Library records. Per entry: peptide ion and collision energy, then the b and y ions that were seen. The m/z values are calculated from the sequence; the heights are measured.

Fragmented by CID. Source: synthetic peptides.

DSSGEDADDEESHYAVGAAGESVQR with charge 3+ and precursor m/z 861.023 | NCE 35
303.178 (40) "y2"
402.246 (60) "y3"
409.212 (10) "y8^2"
437.723 (20) "y9^2"
476.162 (60) "b5"
487.257 (60) "y10^2"
489.278 (210) "y4"
591.189 (30) "b6"
618.321 (180) "y5"
662.226 (50) "b7"
672.836 (30) "y13^2"
675.342 (1000) "y6"
687.732 (30) "b13^2"
716.352 (30) "y14^2"
746.379 (470) "y7"
769.263 (80) "b14^2"
777.253 (70) "b8"
780.874 (30) "y15^2"
804.782 (300) "b15^2"
817.416 (240) "y8"
845.395 (310) "y16^2"
874.438 (710) "y9"
882.827 (140) "b17^2"
892.280 (20) "b9"
902.908 (80) "y17^2"
918.346 (460) "b18^2"
953.864 (830) "b19^2"
960.422 (170) "y18^2"
973.506 (200) "y10"
982.375 (160) "b20^2"
995.940 (160) "y19^2"
1021.323 (20) "b10"
1044.543 (60) "y11"
1046.896 (100) "b21^2"
1053.454 (270) "y20^2"
1090.412 (140) "b22^2"
1117.975 (80) "y21^2"
1139.946 (70) "b23^2"
1146.486 (190) "y22^2"
1150.365 (20) "b11"
1190.002 (120) "y23^2"
1203.976 (170) "b24^2"
1207.607 (10) "y12"
1233.518 (20) "y24^2"
1608.557 (50) "b15"
1707.625 (20) "b16"

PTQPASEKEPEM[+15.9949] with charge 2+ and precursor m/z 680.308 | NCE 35
295.096 (10) "y2"
327.166 (120) "b3"
392.149 (150) "y3"
468.703 (10) "y8^2"
484.738 (10) "b9^2"
495.256 (40) "b5"
517.229 (40) "y9^2"
521.191 (20) "y4"
581.258 (100) "y10^2"
582.288 (50) "b6"
597.786 (110) "b11^2"
631.782 (100) "y11^2"
649.286 (360) "y5"
711.331 (30) "b7"
778.329 (90) "y6"
839.426 (40) "b8"
865.361 (120) "y7"
936.398 (50) "y8"
968.468 (160) "b9"
1033.451 (1000) "y9"
1161.509 (20) "y10"
1194.564 (50) "b11"

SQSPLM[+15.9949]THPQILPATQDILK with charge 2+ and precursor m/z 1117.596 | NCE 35
488.308 (28) "y4"
513.267 (83) "b5"
717.414 (56) "y6"
759.393 (56) "b14^2"
788.451 (28) "y7"
861.466 (28) "y15^2"
885.504 (694) "y8"
898.409 (333) "b8"
918.008 (56) "y16^2"
931.459 (111) "b17^2"
966.535 (389) "y17^2"
988.001 (111) "b18^2"
995.461 (28) "b9"
998.588 (306) "y9"
1010.051 (361) "y18^2"
1044.543 (139) "b19^2"
1074.080 (83) "y19^2"
1236.604 (194) "b11"
1336.783 (1000) "y12"
1349.688 (556) "b12"
1473.842 (139) "y13"
1517.778 (83) "b14"
1574.890 (83) "y14"
1861.911 (111) "b17"

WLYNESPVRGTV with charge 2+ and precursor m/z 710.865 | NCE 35
276.155 (40) "y3"
300.171 (360) "b2"
432.257 (360) "y4"
463.234 (190) "b3"
479.751 (20) "y9^2"
531.325 (50) "y5"
561.283 (220) "y10^2"
573.291 (220) "b9^2"
577.277 (100) "b4"
601.801 (50) "b10^2"
617.825 (30) "y11^2"
628.378 (980) "y6"
652.325 (780) "b11^2"
715.410 (650) "y7"
793.352 (160) "b6"
844.452 (310) "y8"
958.495 (580) "y9"
989.473 (110) "b8"
1121.559 (1000) "y10"
1145.574 (190) "b9"
1202.595 (40) "b10"
1234.643 (50) "y11"

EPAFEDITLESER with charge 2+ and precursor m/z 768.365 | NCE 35
304.162 (30) "y2"
391.194 (320) "y3"
445.208 (30) "b4"
520.236 (450) "y4"
546.264 (10) "y9^2"
574.251 (40) "b5"
619.799 (250) "y10^2"
633.320 (370) "y5"
655.317 (50) "y11^2"
689.278 (10) "b6"
703.844 (40) "y12^2"
734.368 (1000) "y6"
802.362 (30) "b7"
847.452 (230) "y7"
903.409 (10) "b8"
962.479 (690) "y8"
1016.494 (20) "b9"
1091.521 (480) "y9"
1145.536 (40) "b10"
1238.590 (60) "y10"
1309.627 (40) "y11"

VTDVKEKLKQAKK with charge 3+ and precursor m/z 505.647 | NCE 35
147.113 (38) "y1"
173.626 (50) "y3^2"
201.123 (75) "b2"
275.208 (62) "y2"
316.150 (50) "b3"
346.245 (38) "y3"
358.245 (50) "y6^2"
400.729 (75) "b7^2"
415.219 (38) "b4"
422.292 (150) "y7^2"
457.271 (188) "b8^2"
474.303 (200) "y4"
486.814 (750) "y8^2"
521.319 (125) "b9^2"
543.314 (75) "b5"
550.861 (125) "y9^2"
585.348 (150) "b10^2"
600.395 (350) "y10^2"
602.398 (100) "y5"
620.867 (150) "b11^2"
657.909 (1000) "y11^2"
672.356 (100) "b6"
684.914 (862) "b12^2"
708.433 (538) "y12^2"
715.482 (38) "y6"
800.451 (12) "b7"
843.577 (112) "y7"
913.535 (38) "b8"
1041.630 (25) "b9"

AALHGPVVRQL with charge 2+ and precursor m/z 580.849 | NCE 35
256.166 (40) "b3"
260.160 (60) "y2"
307.703 (20) "y5^2"
323.687 (20) "b7^2"
373.221 (20) "b8^2"
384.740 (30) "y7^2"
393.224 (210) "b4"
416.262 (160) "y3"
450.246 (300) "b5"
451.272 (190) "b9^2"
453.269 (960) "y8^2"
509.811 (220) "y9^2"
515.301 (210) "b10^2"
515.330 (950) "y4"
545.330 (90) "y10^2"
614.398 (10) "y5"
646.367 (80) "b7"
711.451 (520) "y6"
745.436 (100) "b8"
768.473 (1000) "y7"
901.537 (150) "b9"
905.532 (170) "y8"
1029.595 (30) "b10"

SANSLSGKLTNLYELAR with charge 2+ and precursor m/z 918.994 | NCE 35
273.119 (10) "b3"
359.240 (80) "y3"
360.151 (50) "b4"
429.738 (20) "b9^2"
473.235 (60) "b5"
480.261 (10) "b10^2"
488.283 (100) "y4"
490.264 (10) "y8^2"
537.283 (10) "b11^2"
560.267 (40) "b6"
610.854 (20) "y10^2"
617.289 (30) "b7"
639.364 (40) "y11^2"
651.346 (230) "y5"
675.357 (20) "b13^2"
682.880 (160) "y12^2"
739.422 (100) "y13^2"
745.384 (90) "b8"
764.430 (140) "y6"
782.938 (250) "y14^2"
796.420 (10) "b15^2"
831.938 (90) "b16^2"
839.960 (430) "y15^2"
858.468 (310) "b9"
875.478 (80) "y16^2"
878.473 (330) "y7"
959.516 (90) "b10"
979.521 (850) "y8"
1073.559 (60) "b11"
1092.605 (1000) "y9"
1186.643 (80) "b12"
1220.700 (220) "y10"
1277.721 (600) "y11"
1349.706 (50) "b13"
1364.753 (820) "y12"
1477.837 (70) "y13"
1478.749 (140) "b14"
1564.869 (30) "y14"
1591.833 (40) "b15"
1662.870 (70) "b16"